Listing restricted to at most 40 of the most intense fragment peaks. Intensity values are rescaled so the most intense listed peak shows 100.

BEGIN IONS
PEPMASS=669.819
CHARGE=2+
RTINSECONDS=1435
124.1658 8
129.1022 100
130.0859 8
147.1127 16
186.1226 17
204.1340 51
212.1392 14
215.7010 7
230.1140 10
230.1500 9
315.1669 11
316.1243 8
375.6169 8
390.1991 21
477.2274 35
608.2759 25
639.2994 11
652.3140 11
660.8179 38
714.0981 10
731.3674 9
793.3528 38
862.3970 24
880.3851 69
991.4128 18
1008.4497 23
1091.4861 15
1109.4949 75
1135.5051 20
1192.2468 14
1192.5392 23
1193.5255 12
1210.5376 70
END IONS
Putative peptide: KTTQSGQMSGEGK - almost certain, 99%
Bond coverage: 10 of 12
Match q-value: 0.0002
Taxon: Homo sapiens
Precursor neutral mass: 1337.623 Da
Assigned peaks:
147.1127 y1 +K
204.1340 y2 +G
390.1991 y4 +GE
477.2274 y5 +S
608.2759 y6 +M
793.3528 y8 +GQ
880.3851 y9 +S
1008.4497 y10 +Q
1109.4949 y11 +T
1210.5376 y12 +T
230.1500 b2 +KT
731.3674 b7
1135.5051 b11
1192.5392 b12 +G
129.1022 y1-18
130.0859 y1-17
186.1226 y2-18
315.1669 y3-18
991.4128 y10-17
1091.4861 y11-18
1193.5255 y12-17
212.1392 b2-18
660.8179 prec-18^2
230.1140 int TQ

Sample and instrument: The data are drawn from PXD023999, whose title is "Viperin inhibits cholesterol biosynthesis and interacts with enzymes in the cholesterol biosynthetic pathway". Sample: Homo sapiens. The study asks how the antiviral protein viperin affects cholesterol biosynthesis and which proteins it binds. FLAG-tagged viperin or empty vector was expressed in HEK293T cells, and anti-FLAG immunoprecipitates were analysed by label-free proteomics in triplicate to define the viperin interactome. Sample details: strain: HEK293T; material: cells; genotype: 3x-FLAG empty vector; treatment: anti-FLAG pull-down; extract: anti-FLAG immunoprecipitation. Digestion was done with trypsin. Instrument: Orbitrap Fusion; fragmentation: HCD.